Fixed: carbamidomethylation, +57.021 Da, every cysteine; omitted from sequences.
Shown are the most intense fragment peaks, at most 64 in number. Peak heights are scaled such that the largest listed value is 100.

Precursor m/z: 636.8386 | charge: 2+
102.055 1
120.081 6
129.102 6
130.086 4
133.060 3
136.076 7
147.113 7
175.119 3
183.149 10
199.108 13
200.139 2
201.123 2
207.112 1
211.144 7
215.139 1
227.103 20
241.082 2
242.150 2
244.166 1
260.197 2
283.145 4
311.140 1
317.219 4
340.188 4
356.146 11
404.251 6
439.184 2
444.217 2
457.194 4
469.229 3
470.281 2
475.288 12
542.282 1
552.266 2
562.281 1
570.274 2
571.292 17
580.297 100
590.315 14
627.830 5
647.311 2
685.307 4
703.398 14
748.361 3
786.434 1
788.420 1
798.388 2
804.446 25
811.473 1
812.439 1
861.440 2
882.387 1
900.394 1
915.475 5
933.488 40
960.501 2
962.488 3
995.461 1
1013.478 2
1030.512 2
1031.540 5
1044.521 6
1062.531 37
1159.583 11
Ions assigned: 147.113 y1 +K; 260.197 y2 +L; 317.219 y3 +G; 404.251 y4 +S; 475.288 y5 +A; 590.315 y6 +D; 703.398 y7 +L; 804.446 y8 +T; 933.488 y9 +E; 1062.531 y10 +E; 1159.583 y11 +P; 580.297 y11²⁺; 211.144 b2 +LP; 340.188 b3 +E; 469.229 b4 +E; 570.274 b5 +T; 798.388 b7 +LD; 1013.478 b10 +ASG; 129.102 y1-H2O; 130.086 y1-NH3; 786.434 y8-H2O; 915.475 y9-H2O; 1044.521 y10-H2O; 571.292 y11-H2O²⁺; 552.266 b5-H2O; 995.461 b10-H2O; 183.149 a2; 542.282 a5; 627.830 prec-H2O²⁺; 199.108 int. PE-CO; 215.139 int. TL; 227.103 int. PE; 356.146 int. PEE; 457.194 int. PEET; 685.307 int. PEETLD; 102.055 immonium E
Top hit: LPEETLDASGLK
Probability: 0.99
PTMs: none
Formula: C55H93N13O21
Precursor mass error: +1.4 ppm
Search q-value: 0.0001
From protein: L-ascorbate peroxidase (KIW84_051045, A0A9D4WNG5)
Measured neutral mass: 1271.663 Da
Stretches of unproven order: none

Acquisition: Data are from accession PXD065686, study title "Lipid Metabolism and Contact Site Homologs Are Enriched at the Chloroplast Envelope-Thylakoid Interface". Sample source (organism): Lathyrus oleraceus. Sample conditions: material: chloroplast membrane fraction; extract: sucrose gradient membrane fraction, in-gel tryptic digest. Proteins were cut into peptides with trypsin. Run on Orbitrap Eclipse.